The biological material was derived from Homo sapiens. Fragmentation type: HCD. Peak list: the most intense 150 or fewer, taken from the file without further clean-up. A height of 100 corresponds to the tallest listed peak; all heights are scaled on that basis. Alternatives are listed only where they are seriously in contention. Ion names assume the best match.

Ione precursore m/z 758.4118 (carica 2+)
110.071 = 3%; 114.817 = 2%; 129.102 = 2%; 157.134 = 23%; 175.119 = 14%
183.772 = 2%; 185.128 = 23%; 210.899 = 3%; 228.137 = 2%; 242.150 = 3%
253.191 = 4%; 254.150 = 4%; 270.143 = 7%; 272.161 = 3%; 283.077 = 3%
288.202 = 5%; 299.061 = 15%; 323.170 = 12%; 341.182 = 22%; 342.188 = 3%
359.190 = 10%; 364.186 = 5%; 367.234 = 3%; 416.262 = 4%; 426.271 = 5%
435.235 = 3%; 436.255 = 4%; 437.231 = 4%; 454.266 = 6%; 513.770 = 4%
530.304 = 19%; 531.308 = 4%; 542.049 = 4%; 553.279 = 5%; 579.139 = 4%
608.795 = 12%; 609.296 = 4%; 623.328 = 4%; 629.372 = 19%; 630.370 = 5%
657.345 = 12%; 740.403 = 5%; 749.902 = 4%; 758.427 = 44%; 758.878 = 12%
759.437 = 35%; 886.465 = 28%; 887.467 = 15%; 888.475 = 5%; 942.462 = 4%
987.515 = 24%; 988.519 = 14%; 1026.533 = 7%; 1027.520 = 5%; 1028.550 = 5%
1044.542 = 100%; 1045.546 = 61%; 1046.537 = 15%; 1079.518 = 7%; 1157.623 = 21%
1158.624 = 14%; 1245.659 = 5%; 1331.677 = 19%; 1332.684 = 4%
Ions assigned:
- 175.119: y(1) +R
- 288.202: y(2) +L
- 416.262: y(3) +Q
- 530.304: y(4) +N
- 629.372: y(5) +V
- 886.465: y(7) +QE
- 987.515: y(8) +T
- 1044.542: y(9) +G
- 1157.623: y(10) +L
- 1331.677: y(12) +SS
- 185.128: b(2) +AL
- 272.161: b(3) +S
- 359.190: b(4) +S
- 1026.533: y(9)-H2O
- 1027.520: y(9)-NH3
- 513.770: y(9)-H2O^2
- 657.345: y(12)-H2O^2
- 254.150: b(3)-H2O
- 341.182: b(4)-H2O
- 454.266: b(5)-H2O
- 157.134: a(2)
- 749.902: precursor-NH3^2
- 242.150: int QL
- 342.188: b(4)-H2O iso1
- 531.308: y(4) iso1
- 630.370: y(5) iso1
- 887.467: y(7) iso1
- 888.475: y(7) iso2
- 988.519: y(8) iso1
- 1045.546: y(9) iso1
- 1158.624: y(10) iso1
- 1332.684: y(12) iso1
Proposed sequence: ALSSLGTQEVNQLR, 99%
Modified residues: none | Formula: C63H110N20O23 | Calculated monoisotopic mass: 1514.8053 Da | Precursor error: +2.5 ppm | Measured neutral mass: 1514.809 Da | Order not fixed by the main ion series: A1-L2, Q8-E9